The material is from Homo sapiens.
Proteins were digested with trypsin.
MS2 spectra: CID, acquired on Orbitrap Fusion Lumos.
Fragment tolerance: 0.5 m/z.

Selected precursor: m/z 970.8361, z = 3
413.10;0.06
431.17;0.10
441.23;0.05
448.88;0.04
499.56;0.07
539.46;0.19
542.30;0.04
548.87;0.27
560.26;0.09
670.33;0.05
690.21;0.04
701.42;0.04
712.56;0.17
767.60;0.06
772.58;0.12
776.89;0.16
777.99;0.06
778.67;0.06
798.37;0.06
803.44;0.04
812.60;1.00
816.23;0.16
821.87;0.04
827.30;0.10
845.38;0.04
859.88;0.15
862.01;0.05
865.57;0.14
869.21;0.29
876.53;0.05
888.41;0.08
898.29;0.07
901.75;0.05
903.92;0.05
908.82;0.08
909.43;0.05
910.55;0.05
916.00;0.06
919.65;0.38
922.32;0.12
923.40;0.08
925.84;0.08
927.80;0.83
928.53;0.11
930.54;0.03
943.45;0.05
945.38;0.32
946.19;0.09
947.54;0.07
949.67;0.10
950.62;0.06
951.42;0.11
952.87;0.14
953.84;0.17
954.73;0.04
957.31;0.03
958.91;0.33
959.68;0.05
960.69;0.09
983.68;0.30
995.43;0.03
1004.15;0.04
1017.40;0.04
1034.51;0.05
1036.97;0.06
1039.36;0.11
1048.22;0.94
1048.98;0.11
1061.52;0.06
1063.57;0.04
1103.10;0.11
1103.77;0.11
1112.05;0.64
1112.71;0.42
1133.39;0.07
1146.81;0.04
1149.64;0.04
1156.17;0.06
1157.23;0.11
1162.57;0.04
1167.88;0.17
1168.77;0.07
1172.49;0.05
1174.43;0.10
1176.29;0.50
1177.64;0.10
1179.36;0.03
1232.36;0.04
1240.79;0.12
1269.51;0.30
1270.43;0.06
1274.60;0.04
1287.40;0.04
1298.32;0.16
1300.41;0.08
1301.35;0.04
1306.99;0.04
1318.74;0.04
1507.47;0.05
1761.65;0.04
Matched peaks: 413.10 -> b4-18; 431.17 -> b4; 448.88 -> y3^2; 539.46 -> y2; 548.87 -> y5^2; 560.26 -> b5; 670.33 -> b6-18; 712.56 -> y8^2; 798.37 -> b7-18; 812.60 -> y10^2; 816.23 -> b7; 869.21 -> y11^2; 919.65 -> y12^2; 927.80 -> y20^3; 945.38 -> b8; 946.19 -> b8+i; 983.68 -> y13^2; 1039.36 -> y14-18^2; 1048.22 -> y14^2; 1112.05 -> y15^2; 1174.43 -> b10; 1176.29 -> y16^2; 1177.64 -> b19-18^2 or y6-18; 1240.79 -> y17^2; 1269.51 -> b11-18; 1270.43 -> b11-18+i; 1298.32 -> y18^2
Peptide: (ac)-SGEDEQQEQTIAEDLVVTK(tmt)YK(tmt) (prob. 0.99)
Monoisotopic mass: 2909.4912 Da; Matched intensity: 57%; Bonds covered: 14 of 20; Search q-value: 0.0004; Observed mass: 2909.486 Da